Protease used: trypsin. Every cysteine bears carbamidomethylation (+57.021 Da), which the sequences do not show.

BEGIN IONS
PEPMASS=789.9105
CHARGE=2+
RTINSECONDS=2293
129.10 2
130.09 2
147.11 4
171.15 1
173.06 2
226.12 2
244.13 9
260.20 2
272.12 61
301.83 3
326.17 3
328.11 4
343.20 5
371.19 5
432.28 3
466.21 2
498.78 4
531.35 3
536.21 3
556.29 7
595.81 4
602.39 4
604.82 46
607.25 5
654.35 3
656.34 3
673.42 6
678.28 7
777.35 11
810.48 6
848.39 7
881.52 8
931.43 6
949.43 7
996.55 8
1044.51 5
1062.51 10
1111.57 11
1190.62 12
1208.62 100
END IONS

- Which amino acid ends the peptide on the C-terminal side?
  K = lysine.

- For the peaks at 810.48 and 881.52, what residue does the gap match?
  They sit 71.04 apart, and that matches alanine (A) (residue mass 71.04).

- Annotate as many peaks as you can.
  - y1-18, 129.10
- y1-17, 130.09
- y1, 147.11
- b2, 173.06
- a3, 244.13
- y2, 260.20
- b3, 272.12
- internal PN[+0.9840]D, 328.11
- a4, 343.20
- b4, 371.19
- y4, 432.28
- y10(2+), 498.78
- y5, 531.35
- internal PN[+0.9840]DAH, 536.21
- y11(2+), 556.29
- y12-18(2+), 595.81
- y6, 602.39
- y12(2+), 604.82
- internal PN[+0.9840]DAHA, 607.25
- y13(2+), 654.35
- y7, 673.42
- y8, 810.48
- y9, 881.52
- y10, 996.55
- y11, 1111.57
- y12-18, 1190.62
- y12, 1208.62

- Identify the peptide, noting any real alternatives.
  GDVVPN[+0.9840]DAHAAVATLK
How sure: near certain

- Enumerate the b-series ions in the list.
  b2, b3 and b4.

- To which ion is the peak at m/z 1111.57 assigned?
  m/z 1111.57: y11, the last 11 residues (NDAHAAVATLK), charge 1+.